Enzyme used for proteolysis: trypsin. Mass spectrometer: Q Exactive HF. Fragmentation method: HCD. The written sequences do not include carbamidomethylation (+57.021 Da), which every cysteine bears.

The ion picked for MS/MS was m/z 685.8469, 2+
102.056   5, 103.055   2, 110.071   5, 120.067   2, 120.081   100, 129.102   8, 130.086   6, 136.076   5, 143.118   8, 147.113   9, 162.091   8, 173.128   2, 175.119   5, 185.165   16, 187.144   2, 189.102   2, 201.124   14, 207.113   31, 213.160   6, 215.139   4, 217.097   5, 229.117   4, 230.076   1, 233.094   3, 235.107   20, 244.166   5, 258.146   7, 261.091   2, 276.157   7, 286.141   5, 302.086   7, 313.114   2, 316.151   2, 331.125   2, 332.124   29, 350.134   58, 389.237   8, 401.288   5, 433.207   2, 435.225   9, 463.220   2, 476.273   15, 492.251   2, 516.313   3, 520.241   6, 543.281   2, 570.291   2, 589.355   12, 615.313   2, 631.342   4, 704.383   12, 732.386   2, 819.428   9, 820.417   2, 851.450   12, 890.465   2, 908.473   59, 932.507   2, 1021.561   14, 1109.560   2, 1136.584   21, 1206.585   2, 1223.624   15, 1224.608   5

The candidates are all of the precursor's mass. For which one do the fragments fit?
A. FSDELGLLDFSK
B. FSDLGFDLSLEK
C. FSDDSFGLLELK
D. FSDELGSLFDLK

B (FSDLGFDLSLEK). Match counts for b and y ions: 6 for A, 15 for B, 7 for C and 6 for D.

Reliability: 99%
Peak labels: 102.056 = imm. E; 120.081 = imm. F; 129.102 = y1-18; 130.086 = y1-17; 147.113 = y1; 173.128 = int(LS-28); 201.124 = int(LS); 207.113 = a2; 217.097 = b2-18; 229.117 = int(DL); 235.107 = b2; 258.146 = y2-18; 276.157 = y2; 286.141 = int(DLG); 316.151 = int(SDL); 332.124 = b3-18; 350.134 = b3; 389.237 = y3; 433.207 = int(DLGF); 435.225 = a4; 463.220 = b4; 476.273 = y4; 520.241 = b5; 589.355 = y5; 704.383 = y6; 851.450 = y7; 890.465 = y8-18; 908.473 = y8; 1021.561 = y9; 1136.584 = y10; 1223.624 = y11